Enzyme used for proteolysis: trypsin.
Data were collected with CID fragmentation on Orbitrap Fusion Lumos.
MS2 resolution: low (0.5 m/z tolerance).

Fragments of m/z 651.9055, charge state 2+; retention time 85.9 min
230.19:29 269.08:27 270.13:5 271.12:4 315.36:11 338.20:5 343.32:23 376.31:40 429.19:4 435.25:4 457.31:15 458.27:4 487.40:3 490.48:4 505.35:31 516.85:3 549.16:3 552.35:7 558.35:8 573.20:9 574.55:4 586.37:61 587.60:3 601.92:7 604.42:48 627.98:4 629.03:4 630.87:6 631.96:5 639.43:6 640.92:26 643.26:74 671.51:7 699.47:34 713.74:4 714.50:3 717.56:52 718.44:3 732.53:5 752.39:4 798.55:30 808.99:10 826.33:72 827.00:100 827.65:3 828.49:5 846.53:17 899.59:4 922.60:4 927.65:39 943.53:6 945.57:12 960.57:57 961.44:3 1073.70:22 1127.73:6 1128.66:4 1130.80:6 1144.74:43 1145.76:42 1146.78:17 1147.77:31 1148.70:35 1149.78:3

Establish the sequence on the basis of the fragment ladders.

The uncharged mass of the precursor at m/z 651.9055 (2+) is 1301.796 Da.

Series: y; read from: C-terminus; start: water plus a proton (19.018):
y1 376.31: +357.29 = K(+229.16)
y2 505.35: +129.04 = E
y3 604.42: +99.07 = V
y4 717.56: +113.14 = L/I
y5 846.53: +128.97 = E
y6 960.57: +114.04 = N
The last y ion falls 342.23 short of MH+, which corresponds to L/I with the terminal +229.16

b fragments, read from the N-terminus, starting with one proton (1.007):
b1 343.32: +342.31 = L/I with the terminal +229.16
b2 457.31: +113.99 = N
b3 586.37: +129.06 = E
b4 699.47: +113.10 = L/I
b5 798.55: +99.08 = V
b6 927.65: +129.10 = E
Delta (MH+ - H2O - last b): 357.14 = K(+229.16)

It matches [TMT6plex]-LNEIVEK[TMT6plex], which is 1301.796 Da by calculation. Caveat: nothing in these steps tells L from I.

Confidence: near certain
Interpreted peaks: a1 = 315.36, b1 = 343.32, y1 = 376.31, b2 = 457.31, b2 M+1 = 458.27, y2-18 = 487.40, y2 = 505.35, a3 = 558.35, b3 = 586.37, y3 = 604.42, prec-18^2+ = 643.26, a4 = 671.51, b4 = 699.47, y4 = 717.56, y4 M+1 = 718.44, b5 = 798.55, y5-18 = 828.49, y5 = 846.53, a6 = 899.59, b6 = 927.65, y6-17 = 943.53, y6 = 960.57, y6 M+1 = 961.44